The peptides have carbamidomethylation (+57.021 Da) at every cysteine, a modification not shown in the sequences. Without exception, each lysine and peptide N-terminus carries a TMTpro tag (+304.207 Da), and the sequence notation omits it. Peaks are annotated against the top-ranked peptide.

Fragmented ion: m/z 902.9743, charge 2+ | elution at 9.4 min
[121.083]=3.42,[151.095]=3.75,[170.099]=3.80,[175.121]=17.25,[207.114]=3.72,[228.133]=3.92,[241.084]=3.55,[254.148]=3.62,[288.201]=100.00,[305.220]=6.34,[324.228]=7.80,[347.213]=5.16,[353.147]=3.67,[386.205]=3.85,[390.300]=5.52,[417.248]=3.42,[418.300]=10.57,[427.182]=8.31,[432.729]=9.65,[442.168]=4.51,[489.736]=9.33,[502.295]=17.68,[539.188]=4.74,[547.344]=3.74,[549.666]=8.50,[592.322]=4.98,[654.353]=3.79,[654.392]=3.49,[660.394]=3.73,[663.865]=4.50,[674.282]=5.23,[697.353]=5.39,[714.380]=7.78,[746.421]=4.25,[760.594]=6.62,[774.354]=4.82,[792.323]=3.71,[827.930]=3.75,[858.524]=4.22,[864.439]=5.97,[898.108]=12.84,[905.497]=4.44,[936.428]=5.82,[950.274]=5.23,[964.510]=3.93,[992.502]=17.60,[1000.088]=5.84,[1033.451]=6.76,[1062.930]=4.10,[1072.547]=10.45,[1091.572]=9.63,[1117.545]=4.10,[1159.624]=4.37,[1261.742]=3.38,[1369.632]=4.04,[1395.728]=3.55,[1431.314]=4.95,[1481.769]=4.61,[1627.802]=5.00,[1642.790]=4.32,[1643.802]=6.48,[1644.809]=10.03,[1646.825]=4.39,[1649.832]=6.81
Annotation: {"y1 +R": 175.12, "y2 +I": 288.20, "y4 +VD": 502.30, "y6 +PD": 714.38, "y9 +MQV": 1072.55, "b1 +I": 418.30, "b2 +E": 547.34, "b5 +GEM": 864.44, "b6 +Q": 992.50, "b7 +V": 1091.57, "y3-NH3": 386.21, "y6-NH3": 697.35, "y12-H2O": 1369.63, "a1": 390.30, "a6": 964.51, "int(QV)": 228.13, "int(PDVD)": 427.18}
Peptide: IEGEMQVPDVDIR
ID confidence: 0.99
Close rivals: -
PTMs: only the fixed ones; Formula: C71[13C]7H130N18[15N]2O26S; Monoisotopic mass: 1803.9361 Da; Precursor error: -1.2 ppm; Intensity explained: 49%; Backbone bonds with an ion: 9 of 12; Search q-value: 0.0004; Protein match: Neuroblast differentiation-associated protein AHNAK (AHNAK, Q09666)

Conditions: Source species: Homo sapiens. Sample details: run type: fraction series; material: spinal cord tissue; extract: high-pH reversed-phase peptide fraction; fraction: 49. The proteins were cleaved with trypsin. Acquisition details: instrument Orbitrap Astral, fragmentation HCD.